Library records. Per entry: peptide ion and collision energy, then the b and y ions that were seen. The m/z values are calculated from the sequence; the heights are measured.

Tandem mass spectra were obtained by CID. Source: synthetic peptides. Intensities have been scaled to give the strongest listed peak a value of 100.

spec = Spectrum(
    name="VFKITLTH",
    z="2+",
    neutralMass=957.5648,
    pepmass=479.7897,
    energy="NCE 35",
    mz_values=np.array([156.077, 247.144, 257.124, 295.189, 351.731, 356.721, 370.208, 375.239, 402.255, 430.255, 471.256, 488.323, 584.340, 589.371, 702.455, 712.435, 803.503, 859.504]),
    intensity_values=np.array([26, 22, 10, 9, 2, 81, 9, 13, 3, 47, 100, 20, 75, 10, 9, 67, 24, 6]),
    ann=["y1", "b2", "y2", "b5 2+", "b6 2+", "y6 2+", "y3", "b3", "b7 2+", "y7 2+", "y4", "b4", "y5", "b5", "b6", "y6", "b7", "y7"]
)

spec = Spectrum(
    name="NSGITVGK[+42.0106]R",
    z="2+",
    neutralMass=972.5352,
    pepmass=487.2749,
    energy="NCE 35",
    mz_values=np.array([175.119, 202.082, 259.104, 345.224, 372.188, 386.737, 402.246, 430.253, 473.235, 501.314, 572.304, 602.362, 629.325, 715.446, 772.468, 799.431]),
    intensity_values=np.array([3, 13, 19, 7, 44, 3, 48, 6, 10, 18, 13, 100, 2, 7, 23, 2]),
    ann=["y1", "b2", "b3", "y2", "b4", "y7 2+", "y3", "y8 2+", "b5", "y4", "b6", "y5", "b7", "y6", "y7", "b8"]
)

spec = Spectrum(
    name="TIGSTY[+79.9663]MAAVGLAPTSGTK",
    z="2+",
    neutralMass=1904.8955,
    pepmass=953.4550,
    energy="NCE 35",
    mz_values=np.array([392.214, 493.262, 501.285, 590.314, 602.324, 661.352, 703.270, 774.436, 817.878, 831.457, 834.310, 846.389, 905.347, 930.525, 976.385, 1001.563, 1072.600, 1075.453, 1132.474, 1203.640, 1245.558, 1316.596, 1446.670, 1547.718, 1691.771, 1759.797]),
    intensity_values=np.array([1, 1, 1, 38, 2, 38, 2, 7, 4, 100, 3, 7, 7, 26, 6, 20, 11, 25, 2, 9, 11, 17, 3, 1, 1, 2]),
    ann=["y4", "y5", "y11 2+", "y6", "y13 2+", "y7", "b6", "y8", "y16 2+", "y9", "b7", "y17 2+", "b8", "y10", "b9", "y11", "y12", "b10", "b11", "y13", "b12", "b13", "y14", "y15", "y17", "b18"]
)

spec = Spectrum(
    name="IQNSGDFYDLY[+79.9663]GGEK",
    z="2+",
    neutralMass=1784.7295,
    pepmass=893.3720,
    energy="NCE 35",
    mz_values=np.array([276.155, 333.177, 356.193, 390.198, 431.173, 443.225, 500.246, 586.239, 615.273, 633.228, 643.753, 672.263, 746.312, 762.342, 772.801, 861.339, 925.405, 1024.402, 1040.432, 1153.516, 1171.471, 1286.498, 1343.519, 1396.546, 1430.551, 1510.589, 1544.594, 1639.631]),
    intensity_values=np.array([1, 1, 3, 16, 4, 5, 3, 9, 30, 29, 3, 3, 34, 16, 29, 100, 10, 34, 16, 7, 42, 10, 24, 9, 22, 7, 38, 5]),
    ann=["y2", "y3", "b3", "y4", "y7 2+", "b4", "b5", "y9 2+", "b6", "y5", "y10 2+", "y11 2+", "y6", "b7", "y13 2+", "y7", "b8", "y8", "b9", "b10", "y9", "y10", "y11", "b11", "y12", "b13", "y13", "b14"]
)

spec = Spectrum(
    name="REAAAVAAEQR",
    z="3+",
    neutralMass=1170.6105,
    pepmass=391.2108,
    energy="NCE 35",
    mz_values=np.array([143.579, 175.119, 216.614, 250.135, 252.132, 286.151, 287.651, 299.669, 303.178, 335.188, 337.185, 357.188, 370.706, 372.704, 408.222, 428.225, 432.220, 435.227, 499.262, 503.257, 508.262, 574.294, 598.331, 669.368, 673.363, 740.405]),
    intensity_values=np.array([4, 20, 2, 2, 20, 7, 46, 33, 13, 100, 16, 5, 48, 7, 1, 3, 46, 18, 46, 65, 5, 38, 46, 16, 1, 2]),
    ann=["b2 2+", "y1", "y3 2+", "b5 2+", "y4 2+", "b2", "y5 2+", "b6 2+", "y2", "b7 2+", "y6 2+", "b3", "b8 2+", "y7 2+", "y8 2+", "b4", "y3", "b9 2+", "b5", "y4", "y10 2+", "y5", "b6", "b7", "y6", "b8"]
)

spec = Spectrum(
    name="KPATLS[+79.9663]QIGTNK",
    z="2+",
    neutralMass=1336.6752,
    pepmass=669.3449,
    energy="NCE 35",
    mz_values=np.array([226.155, 261.156, 297.192, 362.203, 398.240, 403.694, 419.225, 460.236, 470.729, 511.324, 521.252, 532.309, 539.271, 556.771, 596.292, 605.297, 660.367, 827.366, 919.465, 940.450, 1041.498, 1112.535, 1191.577, 1209.588]),
    intensity_values=np.array([12, 2, 4, 1, 2, 2, 5, 1, 1, 5, 2, 3, 3, 12, 4, 14, 100, 2, 2, 1, 4, 17, 2, 2]),
    ann=["b2", "y2", "b3", "y3", "b4", "b7 2+", "y4", "b8 2+", "y8 2+", "b5", "y9 2+", "y5", "b10 2+", "y10 2+", "b11 2+", "y11 2+", "y6", "y7", "b8", "y8", "y9", "y10", "b11", "y11"]
)

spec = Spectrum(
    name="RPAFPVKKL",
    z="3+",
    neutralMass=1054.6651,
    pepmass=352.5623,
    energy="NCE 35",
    mz_values=np.array([132.102, 236.637, 254.161, 260.197, 285.163, 292.710, 325.198, 334.698, 366.244, 388.292, 401.763, 450.289, 462.793, 472.267, 487.360, 584.413, 668.388, 796.483]),
    intensity_values=np.array([3, 2, 4, 4, 5, 51, 42, 4, 2, 8, 2, 2, 13, 100, 7, 18, 1, 1]),
    ann=["y1", "b4 2+", "b2", "y2", "b5 2+", "y5 2+", "b3", "b6 2+", "y6 2+", "y3", "y7 2+", "y8 2+", "b8 2+", "b4", "y4", "y5", "b6", "b7"]
)

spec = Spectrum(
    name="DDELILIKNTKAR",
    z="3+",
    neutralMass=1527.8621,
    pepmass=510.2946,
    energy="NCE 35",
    mz_values=np.array([175.119, 187.629, 231.061, 246.156, 295.174, 359.222, 360.104, 374.251, 415.764, 470.771, 472.306, 473.188, 475.299, 527.793, 528.848, 578.316, 585.390, 586.272, 589.342, 642.364, 649.911, 677.882, 699.356, 707.425, 717.437, 812.440, 830.521, 943.605]),
    intensity_values=np.array([1, 2, 17, 3, 9, 18, 25, 6, 28, 5, 100, 59, 13, 2, 65, 5, 79, 19, 14, 10, 59, 2, 10, 10, 7, 3, 4, 1]),
    ann=["y1", "y3 2+", "b2", "y2", "y5 2+", "y6 2+", "b3", "y3", "y7 2+", "b8 2+", "y8 2+", "b4", "y4", "b9 2+", "y9 2+", "b10 2+", "y10 2+", "b5", "y5", "b11 2+", "y11 2+", "b12 2+", "b6", "y12 2+", "y6", "b7", "y7", "y8"]
)

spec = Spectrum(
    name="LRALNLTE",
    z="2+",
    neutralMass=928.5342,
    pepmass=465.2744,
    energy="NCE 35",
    mz_values=np.array([148.060, 227.660, 249.108, 270.192, 341.230, 362.192, 391.748, 408.732, 454.314, 476.235, 568.357, 660.356, 681.441, 782.488]),
    intensity_values=np.array([29, 3, 52, 9, 5, 14, 67, 5, 22, 7, 21, 10, 67, 100]),
    ann=["y1", "b4 2+", "y2", "b2", "b3", "y3", "b7 2+", "y7 2+", "b4", "y4", "b5", "y6", "b6", "b7"]
)

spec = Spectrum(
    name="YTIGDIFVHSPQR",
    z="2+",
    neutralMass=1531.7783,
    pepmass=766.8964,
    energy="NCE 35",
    mz_values=np.array([265.118, 400.230, 435.224, 487.262, 492.275, 549.788, 550.251, 567.285, 578.299, 615.811, 624.321, 634.841, 663.335, 679.841, 685.365, 723.390, 810.403, 870.458, 909.472, 983.542, 1046.531, 1098.569, 1133.563, 1155.591, 1230.615, 1268.675, 1358.674]),
    intensity_values=np.array([3, 26, 7, 75, 8, 5, 18, 3, 30, 5, 100, 59, 7, 8, 20, 54, 7, 92, 10, 44, 49, 18, 33, 34, 2, 13, 10]),
    ann=["b2", "y3", "b4", "y4", "y8 2+", "y9 2+", "b5", "b10 2+", "y10 2+", "b11 2+", "y5", "y11 2+", "b6", "b12 2+", "y12 2+", "y6", "b7", "y7", "b8", "y8", "b9", "y9", "b10", "y10", "b11", "y11", "b12"]
)

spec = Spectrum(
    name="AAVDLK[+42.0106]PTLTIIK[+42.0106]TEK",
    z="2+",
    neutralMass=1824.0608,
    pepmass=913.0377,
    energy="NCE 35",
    mz_values=np.array([377.203, 470.261, 547.309, 640.366, 660.393, 678.411, 734.953, 773.477, 792.466, 842.001, 874.524, 951.551, 1052.599, 1088.656, 1165.683, 1185.709, 1278.767, 1355.814, 1448.872, 1468.899]),
    intensity_values=np.array([1, 6, 3, 22, 3, 3, 2, 2, 2, 3, 5, 2, 1, 1, 1, 100, 1, 15, 2, 1]),
    ann=["y3", "b5", "y4", "b6", "y5", "y11 2+", "y12 2+", "y6", "y13 2+", "y14 2+", "y7", "b9", "b10", "y9", "b11", "y10", "b12", "y11", "b13", "y12"]
)

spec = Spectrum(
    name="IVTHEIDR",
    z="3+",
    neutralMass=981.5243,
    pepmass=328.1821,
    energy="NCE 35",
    mz_values=np.array([175.119, 213.160, 290.146, 335.169, 385.693, 403.230, 404.714, 435.227, 532.273]),
    intensity_values=np.array([2, 9, 2, 3, 100, 2, 1, 35, 3]),
    ann=["y1", "b2", "y2", "y5 2+", "y6 2+", "y3", "b7 2+", "y7 2+", "y4"]
)

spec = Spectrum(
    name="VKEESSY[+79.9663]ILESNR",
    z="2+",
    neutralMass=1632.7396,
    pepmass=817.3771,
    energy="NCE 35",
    mz_values=np.array([289.162, 330.664, 357.213, 376.194, 452.178, 486.256, 487.721, 505.237, 573.288, 574.753, 618.321, 639.274, 660.320, 673.300, 703.795, 731.405, 767.843, 903.350, 974.434, 1016.434, 1061.466, 1129.518, 1148.498, 1258.560, 1277.541, 1345.592, 1406.583, 1459.635]),
    intensity_values=np.array([6, 3, 21, 48, 1, 15, 11, 53, 9, 3, 56, 1, 7, 3, 6, 39, 80, 13, 26, 32, 41, 37, 100, 51, 30, 6, 50, 6]),
    ann=["y2", "b6 2+", "b3", "y3", "b7 2+", "b4", "y7 2+", "y4", "b5", "y9 2+", "y5", "y10 2+", "b6", "b11 2+", "y11 2+", "y6", "y12 2+", "b7", "y7", "b8", "y8", "b9", "y9", "b10", "y10", "b11", "y11", "b12"]
)